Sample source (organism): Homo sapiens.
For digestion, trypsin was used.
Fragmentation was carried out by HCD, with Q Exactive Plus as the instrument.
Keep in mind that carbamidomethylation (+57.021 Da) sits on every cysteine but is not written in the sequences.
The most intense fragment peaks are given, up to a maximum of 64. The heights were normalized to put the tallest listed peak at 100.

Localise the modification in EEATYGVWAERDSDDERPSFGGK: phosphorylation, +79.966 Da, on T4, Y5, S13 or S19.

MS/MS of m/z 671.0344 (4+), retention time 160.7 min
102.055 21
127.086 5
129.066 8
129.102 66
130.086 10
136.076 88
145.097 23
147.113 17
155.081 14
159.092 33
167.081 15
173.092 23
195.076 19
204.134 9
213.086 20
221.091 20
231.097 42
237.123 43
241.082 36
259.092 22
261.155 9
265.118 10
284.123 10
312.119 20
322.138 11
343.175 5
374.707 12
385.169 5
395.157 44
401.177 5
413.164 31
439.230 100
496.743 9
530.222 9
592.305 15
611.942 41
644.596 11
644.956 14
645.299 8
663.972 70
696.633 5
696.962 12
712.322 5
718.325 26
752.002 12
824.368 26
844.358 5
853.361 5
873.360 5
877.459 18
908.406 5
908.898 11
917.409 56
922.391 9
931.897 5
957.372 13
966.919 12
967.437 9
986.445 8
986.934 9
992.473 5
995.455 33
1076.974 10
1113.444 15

Localized to S13: EEATYGVWAERDS[+79.9663]DDERPSFGGK. y8 2+ at 439.230, y6 at 592.305 and y8 at 877.459: consistent with S13, not with S19. The assignment to S13 agrees with y16 3+ at 644.596, y18 3+ at 696.633 and y15 2+ at 873.360, while the assignment to Y5 does not. Supporting ion data: y16 3+ at 644.596, y18 3+ at 696.633 and y15 2+ at 873.360. Fit: S13, not T4.

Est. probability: 0.99
Explained peaks: a1 = 102.055, y1-H2O = 129.102, y1-NH3 = 130.086, immonium Y = 136.076, internal AT-CO = 145.097, y1 = 147.113, internal AT-H2O = 155.081, immonium W = 159.092, internal AT = 173.092, y2 = 204.134, internal YG = 221.091, a2 = 231.097, internal TY-CO = 237.123, b2-H2O = 241.082, b2 = 259.092, y3 = 261.155, internal TY = 265.118, b3-H2O = 312.119, internal TYG = 322.138, internal GVW = 343.175, y7 2+ = 374.707, internal ERD = 401.177, b4-H2O = 413.164, y8 2+ = 439.230, y9 2+ = 496.743, y6 = 592.305, y16 3+ = 644.596, y18 3+ = 696.633, y18 3+ isotope = 696.962, y15-H3PO4 2+ = 824.368, y15 2+ = 873.360, y8 = 877.459, y16-H3PO4 2+ = 917.409, y9 = 992.473, y18-H3PO4 2+ = 995.455, y19-H3PO4 2+ = 1076.974